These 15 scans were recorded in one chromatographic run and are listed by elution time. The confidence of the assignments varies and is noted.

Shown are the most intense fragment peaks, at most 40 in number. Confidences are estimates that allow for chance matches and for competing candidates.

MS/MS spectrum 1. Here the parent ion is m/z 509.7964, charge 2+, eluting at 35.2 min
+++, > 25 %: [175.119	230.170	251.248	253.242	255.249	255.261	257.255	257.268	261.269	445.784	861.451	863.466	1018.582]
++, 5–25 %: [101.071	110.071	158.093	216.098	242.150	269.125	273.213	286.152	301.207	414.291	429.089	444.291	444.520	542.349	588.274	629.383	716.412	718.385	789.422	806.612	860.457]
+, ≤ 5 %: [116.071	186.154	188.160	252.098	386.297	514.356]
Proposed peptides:
1) [TMT6plex]-AIQSSQR	fairly high
Intensity explained: 30%
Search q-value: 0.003
Protein: U8 snoRNA-decapping enzyme (A0A3Q2D9W1)
Organism: Cyprinodon variegatus
Labelled peaks:
| m/z | ion |
|---|---|
| 101.071 | imm(Q) |
| 158.093 | y1-NH3 |
| 175.119 | y1 |
| 230.170 | tag ion |
| 273.213 | a1 |
| 286.152 | y2-NH3 |
| 301.207 | b1 |
| 386.297 | a2 |
| 414.291 | b2 |
| 514.356 | a3 |
| 542.349 | b3 |
| 588.274 | y5-NH3 |
| 629.383 | b4 |
| 716.412 | b5 |
| 718.385 | y6 |
| 1018.582 | parent |

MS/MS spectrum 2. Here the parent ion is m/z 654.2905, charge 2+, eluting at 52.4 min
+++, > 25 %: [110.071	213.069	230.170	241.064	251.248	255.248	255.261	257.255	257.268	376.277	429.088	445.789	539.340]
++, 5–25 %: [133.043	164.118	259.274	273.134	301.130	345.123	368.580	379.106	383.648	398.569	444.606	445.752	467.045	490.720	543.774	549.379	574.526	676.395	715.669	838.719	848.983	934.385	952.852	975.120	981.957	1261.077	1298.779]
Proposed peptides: unknown

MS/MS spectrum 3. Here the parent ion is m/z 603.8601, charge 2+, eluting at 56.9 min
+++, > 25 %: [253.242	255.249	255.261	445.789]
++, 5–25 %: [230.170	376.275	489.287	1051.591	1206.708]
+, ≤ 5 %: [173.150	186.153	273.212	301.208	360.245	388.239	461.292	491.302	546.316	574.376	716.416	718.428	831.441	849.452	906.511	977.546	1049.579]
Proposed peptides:
1) [TMT6plex]-ASTINDK[TMT6plex]	medium
Labelled peaks:
| m/z | ion |
|---|---|
| 230.170 | tag ion |
| 273.212 | a1 |
| 301.208 | b1 |
| 360.245 | a2 |
| 376.275 | y1 |
| 388.239 | b2 |
| 461.292 | a3 |
| 489.287 | b3 |
| 491.302 | y2 |
| 716.416 | b5 |
| 718.428 | y4 |
| 831.441 | b6 |
| 906.511 | y6 |
| 1206.708 | parent |

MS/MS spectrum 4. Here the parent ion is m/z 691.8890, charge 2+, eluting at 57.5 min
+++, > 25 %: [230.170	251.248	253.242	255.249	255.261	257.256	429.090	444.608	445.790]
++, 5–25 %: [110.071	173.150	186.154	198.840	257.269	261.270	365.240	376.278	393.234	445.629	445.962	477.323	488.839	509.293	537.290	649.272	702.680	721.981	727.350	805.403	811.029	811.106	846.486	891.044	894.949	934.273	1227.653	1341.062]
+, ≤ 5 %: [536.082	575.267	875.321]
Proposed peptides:
1) [TMT6plex]-YGSPGNTTK[TMT6plex]	medium
Labelled peaks:
| m/z | ion |
|---|---|
| 230.170 | tag ion |
| 365.240 | a1 |
| 376.278 | y1 |
| 393.234 | b1 |
| 477.323 | y2 |
| 509.293 | a3 |
| 537.290 | b3 |
| 805.403 | b6 |
| 846.486 | y6 |

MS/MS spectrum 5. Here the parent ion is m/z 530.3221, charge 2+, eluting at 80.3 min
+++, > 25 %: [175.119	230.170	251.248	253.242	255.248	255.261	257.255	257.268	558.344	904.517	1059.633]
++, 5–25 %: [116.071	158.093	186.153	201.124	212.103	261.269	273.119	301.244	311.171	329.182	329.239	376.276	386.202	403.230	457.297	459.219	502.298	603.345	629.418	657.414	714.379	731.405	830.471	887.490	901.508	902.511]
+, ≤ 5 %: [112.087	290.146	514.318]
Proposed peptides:
1) [TMT6plex]-VQTVLDR	fairly high
Intensity explained: 43%
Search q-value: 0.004
Labelled peaks:
| m/z | ion |
|---|---|
| 112.087 | imm(R-NH3) |
| 158.093 | y1-NH3 |
| 175.119 | y1 |
| 230.170 | tag ion |
| 273.119 | y2-NH3 |
| 290.146 | y2 |
| 301.244 | a1 |
| 311.171 | QTV-H2O internal |
| 329.182 | QTV internal |
| 329.239 | b1 |
| 386.202 | y3-NH3 |
| 403.230 | y3 |
| 457.297 | b2 |
| 502.298 | y4 |
| 558.344 | b3 |
| 603.345 | y5 |
| 629.418 | a4 |
| 657.414 | b4 |
| 714.379 | y6-NH3 |
| 731.405 | y6 |
| 1059.633 | parent |

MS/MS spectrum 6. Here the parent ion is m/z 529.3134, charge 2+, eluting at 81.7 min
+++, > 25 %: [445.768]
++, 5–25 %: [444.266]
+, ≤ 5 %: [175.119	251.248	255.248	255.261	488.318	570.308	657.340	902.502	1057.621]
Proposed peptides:
1) [TMT6plex]-GAPDSLLR	fairly high
Intensity explained: 5%
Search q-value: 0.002
Protein: Unconventional myosin-Id (A0A3Q2DSM8)
Organism: Cyprinodon variegatus
Labelled peaks:
| m/z | ion |
|---|---|
| 175.119 | y1 |
| 488.318 | y4 |
| 570.308 | b4 |
| 657.340 | b5 |
| 1057.621 | parent |

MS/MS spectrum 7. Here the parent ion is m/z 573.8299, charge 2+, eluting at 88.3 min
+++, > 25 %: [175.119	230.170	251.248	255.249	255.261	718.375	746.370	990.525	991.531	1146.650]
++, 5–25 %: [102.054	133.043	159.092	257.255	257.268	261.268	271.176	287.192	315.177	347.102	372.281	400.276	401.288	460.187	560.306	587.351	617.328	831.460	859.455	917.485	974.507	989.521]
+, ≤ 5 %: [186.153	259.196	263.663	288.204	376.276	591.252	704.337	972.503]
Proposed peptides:
1) [TMT6plex]-GLC[Carbamidomethyl]GEIIR	fairly high
Intensity explained: 46%
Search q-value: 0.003
Labelled peaks:
| m/z | ion |
|---|---|
| 102.054 | imm(E) |
| 133.043 | imm(C(cam)) |
| 175.119 | y1 |
| 230.170 | tag ion |
| 259.196 | a1 |
| 271.176 | y2-NH3 |
| 287.192 | b1 |
| 288.204 | y2 |
| 347.102 | C[Carbamidomethyl]GE internal |
| 372.281 | a2 |
| 400.276 | b2 |
| 401.288 | y3 |
| 460.187 | LC[Carbamidomethyl]GE internal |
| 560.306 | b3 |
| 587.351 | y5 |
| 617.328 | b4 |
| 718.375 | a5 |
| 746.370 | b5 |
| 831.460 | a6 |
| 859.455 | b6 |
| 1146.650 | parent |

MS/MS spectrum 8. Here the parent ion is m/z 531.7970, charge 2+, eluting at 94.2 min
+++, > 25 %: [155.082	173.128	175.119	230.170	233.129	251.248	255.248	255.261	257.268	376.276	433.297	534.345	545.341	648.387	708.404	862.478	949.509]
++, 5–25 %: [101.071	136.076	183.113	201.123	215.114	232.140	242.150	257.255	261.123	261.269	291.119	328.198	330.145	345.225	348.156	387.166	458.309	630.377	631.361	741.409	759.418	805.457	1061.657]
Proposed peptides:
1) [Acetyl]-MLQNTGK[TMT6plex]	medium
Labelled peaks:
| m/z | ion |
|---|---|
| 101.071 | imm(Q) |
| 230.170 | tag ion |
| 376.276 | y1 |
| 433.297 | y2 |
| 534.345 | y3 |
| 630.377 | y4-H2O |
| 631.361 | y4-NH3 |
| 648.387 | y4 |
| 759.418 | y5-NH3 |

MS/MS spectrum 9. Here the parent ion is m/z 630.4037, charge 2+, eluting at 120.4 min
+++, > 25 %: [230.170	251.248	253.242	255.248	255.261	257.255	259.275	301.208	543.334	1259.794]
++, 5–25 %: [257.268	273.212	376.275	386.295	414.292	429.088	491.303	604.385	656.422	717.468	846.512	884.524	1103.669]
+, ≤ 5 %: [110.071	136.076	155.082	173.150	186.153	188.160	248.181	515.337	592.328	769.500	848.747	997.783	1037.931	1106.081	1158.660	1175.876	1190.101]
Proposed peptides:
1) [TMT6plex]-AIELLDK[TMT6plex]	fairly high
Intensity explained: 36%
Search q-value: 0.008
Labelled peaks:
| m/z | ion |
|---|---|
| 230.170 | tag ion |
| 273.212 | a1 |
| 301.208 | b1 |
| 376.275 | y1 |
| 386.295 | a2 |
| 414.292 | b2 |
| 491.303 | y2 |
| 515.337 | a3 |
| 543.334 | b3 |
| 604.385 | y3 |
| 656.422 | b4 |
| 717.468 | y4 |
| 769.500 | b5 |
| 846.512 | y5 |
| 884.524 | b6 |
| 1259.794 | parent |

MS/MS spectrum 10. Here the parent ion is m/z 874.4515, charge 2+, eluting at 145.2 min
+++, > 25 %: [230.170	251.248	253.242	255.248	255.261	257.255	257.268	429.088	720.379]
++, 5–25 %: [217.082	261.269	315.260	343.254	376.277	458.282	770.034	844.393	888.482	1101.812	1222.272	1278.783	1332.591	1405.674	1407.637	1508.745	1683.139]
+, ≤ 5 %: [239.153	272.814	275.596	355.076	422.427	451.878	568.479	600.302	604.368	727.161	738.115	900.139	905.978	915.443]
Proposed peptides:
1) [TMT6plex]-IDFDLSEYC[Carbamidomethyl]K[TMT6plex]	medium
Labelled peaks:
| m/z | ion |
|---|---|
| 230.170 | tag ion |
| 315.260 | a1 |
| 343.254 | b1 |
| 376.277 | y1 |
| 458.282 | b2 |
| 720.379 | b4 |
| 915.443 | y5 |

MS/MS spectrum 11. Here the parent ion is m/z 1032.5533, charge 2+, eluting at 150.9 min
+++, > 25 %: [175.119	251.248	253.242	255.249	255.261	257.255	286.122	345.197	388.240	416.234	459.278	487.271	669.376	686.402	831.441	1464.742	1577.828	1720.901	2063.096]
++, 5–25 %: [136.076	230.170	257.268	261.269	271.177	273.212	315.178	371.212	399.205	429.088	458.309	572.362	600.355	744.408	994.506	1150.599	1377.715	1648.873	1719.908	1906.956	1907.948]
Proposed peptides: no reliable match

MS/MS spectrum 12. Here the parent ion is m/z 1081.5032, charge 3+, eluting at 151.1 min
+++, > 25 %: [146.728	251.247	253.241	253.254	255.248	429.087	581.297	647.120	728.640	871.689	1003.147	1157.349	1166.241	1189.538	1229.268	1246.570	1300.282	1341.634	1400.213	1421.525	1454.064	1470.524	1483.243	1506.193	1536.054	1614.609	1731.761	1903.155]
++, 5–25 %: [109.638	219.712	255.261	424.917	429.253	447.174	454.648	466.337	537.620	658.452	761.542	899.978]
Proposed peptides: unassigned

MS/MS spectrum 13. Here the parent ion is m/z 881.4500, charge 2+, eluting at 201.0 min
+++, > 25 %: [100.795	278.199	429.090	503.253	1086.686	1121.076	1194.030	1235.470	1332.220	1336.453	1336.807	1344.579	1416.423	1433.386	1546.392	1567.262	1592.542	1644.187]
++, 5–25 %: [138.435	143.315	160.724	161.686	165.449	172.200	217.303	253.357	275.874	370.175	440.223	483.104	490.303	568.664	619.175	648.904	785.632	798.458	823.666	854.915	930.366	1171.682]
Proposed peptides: unassigned

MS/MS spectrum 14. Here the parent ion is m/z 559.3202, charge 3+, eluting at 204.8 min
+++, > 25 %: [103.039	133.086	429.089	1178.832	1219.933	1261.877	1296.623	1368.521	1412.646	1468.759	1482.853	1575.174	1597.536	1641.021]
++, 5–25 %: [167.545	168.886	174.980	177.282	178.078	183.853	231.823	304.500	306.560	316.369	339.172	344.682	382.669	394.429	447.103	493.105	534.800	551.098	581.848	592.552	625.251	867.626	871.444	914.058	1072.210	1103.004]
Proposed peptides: no reliable match

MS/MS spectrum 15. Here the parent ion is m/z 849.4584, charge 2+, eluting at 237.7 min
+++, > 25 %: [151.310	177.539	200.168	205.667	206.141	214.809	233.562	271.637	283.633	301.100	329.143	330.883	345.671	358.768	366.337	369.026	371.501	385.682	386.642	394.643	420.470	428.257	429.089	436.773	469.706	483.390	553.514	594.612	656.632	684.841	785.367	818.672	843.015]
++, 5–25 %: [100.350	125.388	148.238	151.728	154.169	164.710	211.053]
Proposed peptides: unidentified

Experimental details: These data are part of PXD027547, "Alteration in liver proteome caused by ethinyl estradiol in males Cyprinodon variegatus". The sample material stems from Cyprinodon variegatus. Sample details: run type: fraction series; material: liver; sex: male; TMT mix: 5 ethinyl estradiol 100 ng/L pools and 5 solvent control (DMSO) pools; time: 7 days exposure. The digesting enzyme was trypsin. Acquisition instrument: LTQ Orbitrap Elite.